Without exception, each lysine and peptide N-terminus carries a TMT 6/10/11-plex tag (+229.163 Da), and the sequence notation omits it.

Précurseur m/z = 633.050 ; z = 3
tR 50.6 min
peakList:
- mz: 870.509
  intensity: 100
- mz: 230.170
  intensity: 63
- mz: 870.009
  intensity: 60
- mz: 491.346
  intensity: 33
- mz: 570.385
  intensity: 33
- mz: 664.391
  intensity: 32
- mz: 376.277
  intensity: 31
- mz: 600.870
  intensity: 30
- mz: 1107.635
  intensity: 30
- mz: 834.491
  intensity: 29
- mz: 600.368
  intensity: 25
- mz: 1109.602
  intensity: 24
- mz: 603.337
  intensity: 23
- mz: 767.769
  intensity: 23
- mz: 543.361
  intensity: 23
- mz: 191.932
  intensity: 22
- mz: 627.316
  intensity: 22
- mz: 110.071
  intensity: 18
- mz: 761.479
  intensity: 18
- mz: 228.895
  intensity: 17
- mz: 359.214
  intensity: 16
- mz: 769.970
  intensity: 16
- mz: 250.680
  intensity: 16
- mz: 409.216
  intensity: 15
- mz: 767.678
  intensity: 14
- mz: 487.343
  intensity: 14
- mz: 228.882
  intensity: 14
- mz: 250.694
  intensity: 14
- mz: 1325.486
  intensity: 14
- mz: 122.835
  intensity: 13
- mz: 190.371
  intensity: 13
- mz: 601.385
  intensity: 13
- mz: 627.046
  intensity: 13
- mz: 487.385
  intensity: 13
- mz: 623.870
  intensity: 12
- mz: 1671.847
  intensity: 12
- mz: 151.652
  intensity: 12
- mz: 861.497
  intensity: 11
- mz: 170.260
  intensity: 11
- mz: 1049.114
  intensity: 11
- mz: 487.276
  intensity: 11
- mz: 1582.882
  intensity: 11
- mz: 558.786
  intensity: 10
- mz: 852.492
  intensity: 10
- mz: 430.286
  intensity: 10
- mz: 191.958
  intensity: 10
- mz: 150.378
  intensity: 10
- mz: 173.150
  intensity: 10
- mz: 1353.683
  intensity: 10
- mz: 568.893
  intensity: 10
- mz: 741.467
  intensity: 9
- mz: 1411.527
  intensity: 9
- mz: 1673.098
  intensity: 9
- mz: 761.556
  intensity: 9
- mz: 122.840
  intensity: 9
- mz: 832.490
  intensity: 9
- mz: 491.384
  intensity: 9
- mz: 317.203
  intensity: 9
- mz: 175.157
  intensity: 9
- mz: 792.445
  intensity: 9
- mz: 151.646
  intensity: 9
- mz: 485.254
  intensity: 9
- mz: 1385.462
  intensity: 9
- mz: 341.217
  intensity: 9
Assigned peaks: whole tag at 230.170; y3 at 570.385; b9++ at 664.391; y1 at 376.277; y6++ at 543.361; b1 at 359.214; y11++ at 769.970; precursor-H2O+++ at 627.046; y10++ at 741.467
Possible identities:
#1 EGPVAEGTKPPK (prob. 90%)
Calculated mass: 1896.1289 Da; Intensity explained: 20%; Cleavages seen: 5 of 11; Neutral mass: 1896.128 Da

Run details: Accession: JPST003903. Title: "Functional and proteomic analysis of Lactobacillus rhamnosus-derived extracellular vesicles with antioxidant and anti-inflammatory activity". Organism(s): Lacticaseibacillus rhamnosus. Recorded for this sample: strain: BS-Pro-8 (KCTC 15876BP); material: bacterial vesicles (extracellular vesicles and cell-derived vesicles, pooled); method: TMT 6-plex, nano-LC C18, Orbitrap Exploris 480; tmt channels: extracellular vesicles and cell-derived vesicles. Proteolytic enzyme: trypsin. MS2 fragmentation method: HCD.